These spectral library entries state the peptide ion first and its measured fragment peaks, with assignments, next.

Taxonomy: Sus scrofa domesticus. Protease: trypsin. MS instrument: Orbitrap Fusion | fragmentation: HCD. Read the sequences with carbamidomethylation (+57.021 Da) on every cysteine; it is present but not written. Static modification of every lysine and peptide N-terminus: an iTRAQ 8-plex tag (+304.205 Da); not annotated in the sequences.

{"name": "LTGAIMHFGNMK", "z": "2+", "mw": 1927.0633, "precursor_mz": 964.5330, "msms": {"110.072": [58, "imm H"], "136.075": 17, "139.087": 41, "141.093": 48, "143.102": 57, "145.099": 33, "145.110": 21, "147.110": 43, "149.116": 32, "157.097": 22, "158.081": 15, "159.104": 29, "161.110": 17, "163.111": 23, "173.458": 21, "173.477": 10, "175.119": 25, "188.110": 14, "201.179": 91, "203.184": 67, "205.191": 57, "219.191": 44, "221.195": 53, "223.201": 35, "304.223": 18, "305.207": 69, "319.189": 15, "362.231": 14, "390.296": [17, "a1"], "404.277": 14, "418.293": [100, "b1"], "451.313": [74, "y1"], "452.273": 10, "475.318": 12, "501.328": [17, "b2-H2O"], "514.793": [13, "b7^2"], "519.339": [20, "b2"], "548.293": 20, "576.361": [21, "b3"], "582.355": [14, "y2"], "587.241": 13, "611.304": 12, "619.405": [23, "a4"], "647.399": [89, "b4"], "673.864": [25, "b10^2"], "696.396": [16, "y3"], "732.492": [16, "a5"], "753.419": [48, "y4"], "760.482": [72, "b5"], "853.470": 10, "855.452": 10, "891.524": [54, "b6"], "900.491": [38, "y5"], "1000.585": [16, "a7"], "1028.585": [30, "b7"], "1037.550": [33, "y6"], "1147.662": 11, "1168.597": [20, "y7"], "1175.650": [11, "b8"], "1347.718": 11, "1510.781": [18, "y11"], "1623.858": 42, "1625.880": 13, "1765.976": 10}}
Probability correct: 99%

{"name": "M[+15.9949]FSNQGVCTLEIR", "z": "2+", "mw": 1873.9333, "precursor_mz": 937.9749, "msms": {"139.087": 12, "141.094": 17, "143.102": 26, "145.099": 13, "145.110": 9, "147.110": 17, "149.117": 11, "158.093": [10, "y1-NH3"], "159.105": 8, "161.110": 8, "163.111": 10, "175.119": [79, "y1"], "201.178": 36, "203.184": 28, "205.190": 18, "215.140": 7, "219.190": 17, "221.194": 16, "223.201": 10, "271.176": [15, "y2-NH3"], "288.203": [100, "y2"], "304.224": 9, "305.207": 19, "362.228": 7, "388.245": 89, "417.245": [13, "y3"], "418.293": 11, "451.311": 11, "452.243": [42, "b1"], "481.303": 25, "493.236": 10, "504.213": [8, "CTLE internal"], "507.320": 15, "530.333": [12, "y4"], "535.315": [15, "b2-CH4SO"], "571.321": [8, "a2"], "599.311": [7, "b2"], "622.345": 9, "631.381": [16, "y5"], "736.388": 14, "791.408": [28, "y6"], "864.447": [14, "b5-CH4SO"], "890.482": [10, "y7"], "897.470": 16, "905.973": [85, "prec-CH4SO^2"], "921.467": 16, "947.499": [42, "y8"], "985.479": [8, "b6"], "1020.539": [14, "b7-CH4SO"], "1058.536": [10, "y9-NH3"], "1059.527": 8, "1075.563": [19, "y9"], "1084.538": [7, "b7"], "1189.598": [23, "y10"], "1216.598": 7, "1244.598": 9, "1276.630": [34, "y11"], "1423.701": [38, "y12"], "1489.713": 11, "1506.738": 87, "1592.746": 7, "1664.826": 9, "1666.846": 11, "1668.833": 12}}
Probability correct: 99%

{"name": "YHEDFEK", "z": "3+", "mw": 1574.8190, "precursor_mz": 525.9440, "msms": {"110.072": [85, "imm H"], "136.076": [18, "imm Y"], "139.087": 10, "141.094": 17, "143.102": 17, "145.099": 8, "145.110": 6, "147.110": 16, "149.117": 9, "153.107": 9, "157.097": 9, "158.081": 6, "159.104": 14, "161.111": 7, "163.111": 9, "175.120": 9, "194.129": 19, "195.112": 5, "201.180": 23, "203.184": 26, "205.190": 16, "219.190": 14, "221.194": 15, "223.201": 9, "267.109": 6, "289.171": 13, "303.168": [27, "b2^2"], "304.224": 7, "305.207": [23, "tag ion"], "319.177": 15, "322.153": 23, "353.694": 5, "362.229": 31, "367.690": [17, "b3^2"], "370.679": 24, "382.138": 9, "416.194": [5, "b4-H2O^2"], "419.203": 12, "422.181": 12, "425.204": [58, "b4^2"], "440.276": [22, "a1"], "451.314": [32, "y1"], "468.271": [100, "b1"], "484.741": 5, "497.298": 15, "562.346": [7, "y2-H2O"], "577.338": [8, "a2"], "580.357": [14, "y2"], "582.313": 11, "598.347": 8, "605.329": [10, "b2"], "608.332": 28, "626.351": 26, "643.299": 14, "723.321": 5, "727.422": [10, "y3"], "739.428": 8, "740.348": 31, "820.380": 6, "837.405": 30, "842.454": [7, "y4"], "849.395": [6, "b4"], "971.496": [5, "y5"], "1271.620": 4}}
Probability correct: 99%